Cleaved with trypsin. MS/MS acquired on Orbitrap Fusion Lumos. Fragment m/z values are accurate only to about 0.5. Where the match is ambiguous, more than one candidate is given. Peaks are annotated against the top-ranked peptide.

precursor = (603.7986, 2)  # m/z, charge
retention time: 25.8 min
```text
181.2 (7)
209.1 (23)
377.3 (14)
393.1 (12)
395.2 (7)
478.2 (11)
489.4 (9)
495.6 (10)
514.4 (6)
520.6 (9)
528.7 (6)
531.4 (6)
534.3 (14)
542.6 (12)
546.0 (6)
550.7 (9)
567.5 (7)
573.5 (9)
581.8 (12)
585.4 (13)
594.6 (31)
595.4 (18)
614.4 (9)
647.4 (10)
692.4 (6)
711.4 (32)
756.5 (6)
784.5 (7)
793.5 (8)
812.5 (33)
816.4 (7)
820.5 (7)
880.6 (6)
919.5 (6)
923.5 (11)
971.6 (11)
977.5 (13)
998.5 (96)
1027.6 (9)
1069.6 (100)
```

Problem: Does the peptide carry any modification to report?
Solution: Yes, it bears carbamidomethylation on E3.

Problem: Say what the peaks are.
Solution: y4 at 614.4 | y5 +P at 711.4 | y6 +T at 812.5 | y7 +E[+57.0215] at 998.5 | y8 +A at 1069.6 | b2 +HA at 209.1 | b3 +E[+57.0215] at 395.2 | b6 +TPY at 756.5 | b7 +Y at 919.5 | b3-18 at 377.3 | b4-18 at 478.2 | a2 at 181.2 | p-18^2 at 594.6

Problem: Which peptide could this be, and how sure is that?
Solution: HAE[+57.0215]TPYYLR
Posterior probability: 0.90
Other possibilities: none

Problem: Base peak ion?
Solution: The m/z 1069.6 peak is y8, meaning the last 8 residues (AETPYYLR), charge 1+.